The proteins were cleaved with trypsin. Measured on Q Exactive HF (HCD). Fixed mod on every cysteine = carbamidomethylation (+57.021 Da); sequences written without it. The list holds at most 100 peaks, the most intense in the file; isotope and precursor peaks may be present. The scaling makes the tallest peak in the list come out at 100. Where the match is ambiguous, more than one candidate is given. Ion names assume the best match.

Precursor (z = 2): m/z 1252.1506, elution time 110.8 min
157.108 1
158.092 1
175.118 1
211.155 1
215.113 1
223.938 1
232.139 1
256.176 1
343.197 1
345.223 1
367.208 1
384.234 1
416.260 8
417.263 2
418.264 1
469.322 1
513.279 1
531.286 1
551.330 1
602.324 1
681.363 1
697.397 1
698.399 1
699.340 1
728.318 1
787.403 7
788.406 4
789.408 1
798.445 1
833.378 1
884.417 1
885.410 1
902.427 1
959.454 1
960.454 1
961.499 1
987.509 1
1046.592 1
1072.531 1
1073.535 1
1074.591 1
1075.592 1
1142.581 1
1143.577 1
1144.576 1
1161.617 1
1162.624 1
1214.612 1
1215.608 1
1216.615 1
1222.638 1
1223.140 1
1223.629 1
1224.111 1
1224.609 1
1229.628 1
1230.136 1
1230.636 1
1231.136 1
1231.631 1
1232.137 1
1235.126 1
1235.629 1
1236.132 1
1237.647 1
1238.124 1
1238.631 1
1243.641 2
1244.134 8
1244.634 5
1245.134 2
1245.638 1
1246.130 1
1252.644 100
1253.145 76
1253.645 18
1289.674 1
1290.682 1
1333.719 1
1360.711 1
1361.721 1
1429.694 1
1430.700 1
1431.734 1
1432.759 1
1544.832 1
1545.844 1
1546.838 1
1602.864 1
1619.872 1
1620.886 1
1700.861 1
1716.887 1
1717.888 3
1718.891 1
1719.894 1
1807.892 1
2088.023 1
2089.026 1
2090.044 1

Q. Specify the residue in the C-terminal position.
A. Arginine, R.

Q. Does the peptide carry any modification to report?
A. No modification to report.

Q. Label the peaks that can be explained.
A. 157.108 is y1-18 | 158.092 is y1-17 | 175.118 is y1 | 215.113 is y2-17 | 232.139 is y2 | 256.176 is b2 | 345.223 is y3 | 367.208 is b3-17 | 384.234 is b3 | 416.260 is y4 | 417.263 is y4 M+1 | 418.264 is y4 M+2 | 513.279 is y5-18 | 531.286 is y5 | 551.330 is b5-17 | 602.324 is y6 | 697.397 is b6 | 698.399 is b6 M+1 | 699.340 is y7-17 | 787.403 is y8 | 788.406 is y8 M+1 | 789.408 is y8 M+2 | 798.445 is b7 | 884.417 is y9-18 | 885.410 is y9-17 | 902.427 is y9 | 959.454 is y10 | 960.454 is y10 M+1 | 961.499 is b8 | 1046.592 is a9 | 1072.531 is y11 | 1073.535 is y11 M+1 | 1074.591 is b9 | 1075.592 is b9 M+1 | 1143.577 is y12 | 1161.617 is b10 | 1162.624 is b10 M+1 | 1214.612 is y13 | 1243.641 is precursor-17^2 | 1289.674 is b11 | 1360.711 is b12 | 1361.721 is b12 M+1 | 1429.694 is y15 | 1430.700 is y15 M+1 | 1431.734 is b13 | 1544.832 is b14 | 1716.887 is b16 | 2088.023 is b20

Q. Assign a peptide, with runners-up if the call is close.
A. RVQLAETYLSQAALGDANADAIGR
Match probability: 99%
Next best: nothing close

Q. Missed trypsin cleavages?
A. 1 (after R1).

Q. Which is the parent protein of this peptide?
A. Ribulose bisphosphate carboxylase/oxygenase activase, chloroplastic (RCA, P10896, Arabidopsis thaliana), residues 409 to 432 (other genes whose proteins hold it: 1).

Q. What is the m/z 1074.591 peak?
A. m/z 1074.591, ion b9, the first 9 residues (RVQLAETYL), charge 1+.

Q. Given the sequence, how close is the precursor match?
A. By calculation the m/z is 1252.1486, which means an error of +1.6 ppm.